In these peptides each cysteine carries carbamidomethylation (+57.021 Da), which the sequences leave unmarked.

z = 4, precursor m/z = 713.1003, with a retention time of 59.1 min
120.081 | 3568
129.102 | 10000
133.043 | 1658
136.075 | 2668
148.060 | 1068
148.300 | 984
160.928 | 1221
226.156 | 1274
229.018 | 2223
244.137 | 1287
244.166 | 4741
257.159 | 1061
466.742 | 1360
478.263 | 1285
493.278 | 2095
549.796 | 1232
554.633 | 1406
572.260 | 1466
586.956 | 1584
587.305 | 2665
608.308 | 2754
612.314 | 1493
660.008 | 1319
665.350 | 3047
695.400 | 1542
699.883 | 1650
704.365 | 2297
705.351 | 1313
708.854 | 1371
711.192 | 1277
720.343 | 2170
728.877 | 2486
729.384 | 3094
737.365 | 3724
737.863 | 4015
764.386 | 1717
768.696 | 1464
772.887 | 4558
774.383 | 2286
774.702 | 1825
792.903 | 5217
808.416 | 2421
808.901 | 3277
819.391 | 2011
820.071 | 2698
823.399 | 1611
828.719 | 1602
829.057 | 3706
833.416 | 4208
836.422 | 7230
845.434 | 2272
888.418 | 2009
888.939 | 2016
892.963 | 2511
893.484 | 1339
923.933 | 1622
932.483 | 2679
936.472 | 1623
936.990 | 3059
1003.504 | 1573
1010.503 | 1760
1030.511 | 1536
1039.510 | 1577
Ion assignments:
244.166: y2 +PK
478.263: y4 +AY
708.854: y13(2+)
737.365: y14(2+) +G
772.887: y15(2+) +A
888.418: y17(2+) +CA
923.933: y18(2+) +A
720.343: b7
833.416: b8 +L
932.483: b9 +V
466.742: b9(2+)
1003.504: b10 +A
129.102: y1-H2O
226.156: y2-H2O
133.043: C(cam) immonium
136.075: Y immonium
737.863: y14(2+) 13C
Top candidate: KEGGQYGLVAACAAGGQGHAM[+15.9949]IVEAYPK
ID confidence: 90%
Modifications: oxidation on M21; Chemical formula: C123H193N35O39S2; Calculated monoisotopic mass: 2848.3636 Da; Precursor mass error: +3.0 ppm; Explained intensity: 34%; Protein: Trifunctional enzyme subunit beta, mitochondrial (HADHB, P55084); Protein positions: 447-474; Taxon: Homo sapiens; Measured neutral mass: 2848.372 Da; Order not shown by the fragments: K1-G7, C12-A13, G16-E24, A25-Y26, P27-K28

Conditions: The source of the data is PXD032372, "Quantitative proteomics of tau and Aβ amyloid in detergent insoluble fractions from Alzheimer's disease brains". The sample material stems from Homo sapiens. Sample conditions: material: frontal cortex; clinical group: Alzheimer's disease. The peptides result from digestion with Lys-N. Acquisition: HCD on Orbitrap Eclipse.